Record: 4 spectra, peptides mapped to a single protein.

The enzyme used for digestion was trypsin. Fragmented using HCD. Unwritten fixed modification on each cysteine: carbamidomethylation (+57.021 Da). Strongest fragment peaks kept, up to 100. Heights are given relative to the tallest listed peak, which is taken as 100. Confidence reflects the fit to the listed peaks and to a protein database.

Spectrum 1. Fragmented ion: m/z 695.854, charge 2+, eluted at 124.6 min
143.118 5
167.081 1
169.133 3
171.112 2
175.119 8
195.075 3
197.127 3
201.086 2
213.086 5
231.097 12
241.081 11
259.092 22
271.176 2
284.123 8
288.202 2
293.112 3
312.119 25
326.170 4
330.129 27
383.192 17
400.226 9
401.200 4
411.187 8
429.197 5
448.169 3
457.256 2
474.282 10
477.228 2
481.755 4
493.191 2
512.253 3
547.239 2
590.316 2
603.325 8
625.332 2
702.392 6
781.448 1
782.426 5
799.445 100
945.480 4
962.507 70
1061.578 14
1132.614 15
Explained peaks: 175.119 y1 +R, 288.202 y2 +L, 474.282 y3 +W, 603.325 y4 +E, 702.392 y5 +V, 799.445 y6 +P, 400.226 y6++, 962.507 y7 +Y, 481.755 y7++, 1061.578 y8 +V, 1132.614 y9 +A, 259.092 b2 +EE, 330.129 b3 +A, 429.197 b4 +V, 271.176 y2-NH3, 457.256 y3-NH3, 945.480 y7-NH3, 241.081 b2-H2O, 312.119 b3-H2O, 411.187 b4-H2O, 231.097 a2, 401.200 a4, 143.118 int. AV-CO, 169.133 int. PV-CO, 171.112 int. AV, 197.127 int. PV, 201.086 int. EA, 326.170 int. PVE, 512.253 int. PVEW, 625.332 int. PVEWL
Match: EEAVYPVEWLR [0.99]

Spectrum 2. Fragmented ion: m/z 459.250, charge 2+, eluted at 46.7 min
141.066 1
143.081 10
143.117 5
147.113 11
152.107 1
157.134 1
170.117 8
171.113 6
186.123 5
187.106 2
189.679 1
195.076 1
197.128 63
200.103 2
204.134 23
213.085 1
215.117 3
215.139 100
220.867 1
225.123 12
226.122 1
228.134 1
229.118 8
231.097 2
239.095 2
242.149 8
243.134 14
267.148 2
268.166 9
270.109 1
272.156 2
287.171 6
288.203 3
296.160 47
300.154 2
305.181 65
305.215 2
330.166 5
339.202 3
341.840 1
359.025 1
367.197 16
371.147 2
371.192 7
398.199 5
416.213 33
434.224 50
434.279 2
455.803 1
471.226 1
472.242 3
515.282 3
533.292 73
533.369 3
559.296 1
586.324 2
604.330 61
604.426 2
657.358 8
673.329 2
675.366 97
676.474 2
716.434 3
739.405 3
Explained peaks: 147.113 y1 +K, 204.134 y2 +G, 305.181 y3 +T, 434.224 y4 +E, 533.292 y5 +V, 267.148 y5++, 604.330 y6 +A, 675.366 y7 +A, 243.134 b2 +EI, 186.123 y2-H2O, 187.106 y2-NH3, 287.171 y3-H2O, 416.213 y4-H2O, 515.282 y5-H2O, 586.324 y6-H2O, 657.358 y7-H2O, 225.123 b2-H2O, 296.160 b3-H2O, 367.197 b4-H2O, 215.139 a2, 143.081 int. AA, 143.117 int. AV-CO, 171.113 int. AV, 213.085 int. ET-H2O, 229.118 int. VE, 231.097 int. ET, 242.149 int. AAV, 300.154 int. AVE, 330.166 int. VET, 371.192 int. AAVE
Match: EIAAVETGK [0.99]

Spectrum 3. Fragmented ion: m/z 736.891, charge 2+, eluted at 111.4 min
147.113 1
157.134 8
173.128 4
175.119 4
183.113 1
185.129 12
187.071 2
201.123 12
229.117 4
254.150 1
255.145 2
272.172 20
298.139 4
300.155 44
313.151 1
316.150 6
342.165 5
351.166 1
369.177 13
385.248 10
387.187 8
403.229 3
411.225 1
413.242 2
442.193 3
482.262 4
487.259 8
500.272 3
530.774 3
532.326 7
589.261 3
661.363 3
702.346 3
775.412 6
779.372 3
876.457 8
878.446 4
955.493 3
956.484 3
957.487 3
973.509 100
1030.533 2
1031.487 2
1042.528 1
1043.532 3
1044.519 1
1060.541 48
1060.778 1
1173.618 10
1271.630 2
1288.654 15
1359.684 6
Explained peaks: 175.119 y1 +R, 272.172 y2 +P, 532.326 y4 +FI, 661.363 y5 +E, 775.412 y6 +N, 876.457 y7 +T, 973.509 y8 +P, 487.259 y8++, 1060.541 y9 +S, 530.774 y9++, 1173.618 y10 +L, 1288.654 y11 +D, 1359.684 y12 +A, 185.129 b2 +IA, 300.155 b3 +D, 413.242 b4 +L, 500.272 b5 +S, 255.145 y2-NH3, 955.493 y8-H2O, 956.484 y8-NH3, 1042.528 y9-H2O, 1271.630 y11-NH3, 482.262 b5-H2O, 157.134 a2, 173.128 int. LS-CO, 183.113 int. LS-H2O, 187.071 int. AD, 201.123 int. LS, 229.117 int. DL, 298.139 int. DLS-H2O, 313.151 int. PTN, 316.150 int. DLS, 387.187 int. ADLS, 442.193 int. PTNE, 589.261 int. PTNEF, 702.346 int. PTNEFI, 957.487 y8-NH3 isotope
Match: IADLSPTNEFIPR [0.99]

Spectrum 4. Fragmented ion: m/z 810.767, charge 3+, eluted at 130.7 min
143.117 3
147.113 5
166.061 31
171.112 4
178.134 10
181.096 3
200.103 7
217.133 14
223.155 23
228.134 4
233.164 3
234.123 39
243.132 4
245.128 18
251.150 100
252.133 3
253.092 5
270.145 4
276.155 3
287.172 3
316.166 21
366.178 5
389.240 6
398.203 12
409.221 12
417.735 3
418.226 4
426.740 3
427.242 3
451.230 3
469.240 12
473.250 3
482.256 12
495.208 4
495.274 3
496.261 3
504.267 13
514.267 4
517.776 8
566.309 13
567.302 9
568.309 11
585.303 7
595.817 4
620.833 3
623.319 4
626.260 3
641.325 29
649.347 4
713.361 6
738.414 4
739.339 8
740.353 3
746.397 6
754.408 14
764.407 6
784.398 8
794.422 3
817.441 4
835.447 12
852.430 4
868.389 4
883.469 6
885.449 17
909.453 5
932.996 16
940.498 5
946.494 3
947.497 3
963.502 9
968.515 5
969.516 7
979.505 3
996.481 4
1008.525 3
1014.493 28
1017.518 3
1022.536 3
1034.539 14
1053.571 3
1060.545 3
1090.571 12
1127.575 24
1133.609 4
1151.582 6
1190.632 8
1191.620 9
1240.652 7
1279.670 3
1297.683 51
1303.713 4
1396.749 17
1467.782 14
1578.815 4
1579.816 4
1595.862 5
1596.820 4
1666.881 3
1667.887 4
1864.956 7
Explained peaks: 147.113 y1 +K, 276.155 y2 +E, 389.240 y3 +L, 504.267 y4 +D, 641.325 y5 +H, 754.408 y6 +I, 885.449 y7 +M, 1014.493 y8 +E, 1127.575 y9 +I, 1240.652 y10 +L, 620.833 y10++, 1297.683 y11 +G, 649.347 y11++, 1396.749 y12 +V, 1467.782 y13 +A, 1595.862 y14 +Q, 1666.881 y15 +A, 932.996 y17++ +PT, 968.515 y18++ +A, 1090.571 y20++ +PF, 251.150 b2 +LH, 495.274 b4 +PF, 566.309 b5 +A, 764.407 b7 +PT, 835.447 b8 +A, 418.226 b8++, 963.502 b9 +Q, 482.256 b9++, 1034.539 b10 +A, 517.776 b10++, 1133.609 b11 +V, 567.302 b11++, 1190.632 b12 +G, 595.817 b12++, 1303.713 b13 +L, 623.319 y5-H2O, 996.481 y8-H2O, 1279.670 y11-H2O, 1578.815 y14-NH3, 746.397 b7-H2O, 817.441 b8-H2O, 409.221 b8-H2O++, 473.250 b9-H2O++, 1017.518 b10-NH3, 223.155 a2, 143.117 int. AV-CO, 171.112 int. AV, 200.103 int. AQ, 217.133 int. PF-CO, 228.134 int. AVG, 243.132 int. IE, 245.128 int. PF, 252.133 int. APT-H2O, 253.092 int. HD, 270.145 int. APT, 316.166 int. PFA, 366.178 int. IHD, 398.203 int. PTAQ, 469.240 int. PTAQA, 514.267 int. PFAPT, 568.309 int. PTAQAV, 585.303 int. PFAPTA, 1579.816 y14-NH3 isotope, 1667.887 y15 isotope
Match: LHPFAPTAQAVGLIEMIHDLEK [0.99]

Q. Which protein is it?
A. Glycine dehydrogenase (decarboxylating) (gcvP, Q6MPZ6, Bdellovibrio bacteriovorus).

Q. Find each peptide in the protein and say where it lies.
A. IADLSPTNEFIPR (3-15), LHPFAPTAQAVGLIEMIHDLEK (530-551), EIAAVETGK (878-886), EEAVYPVEWLR (916-926).

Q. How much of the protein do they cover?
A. 55/958 residues (6%).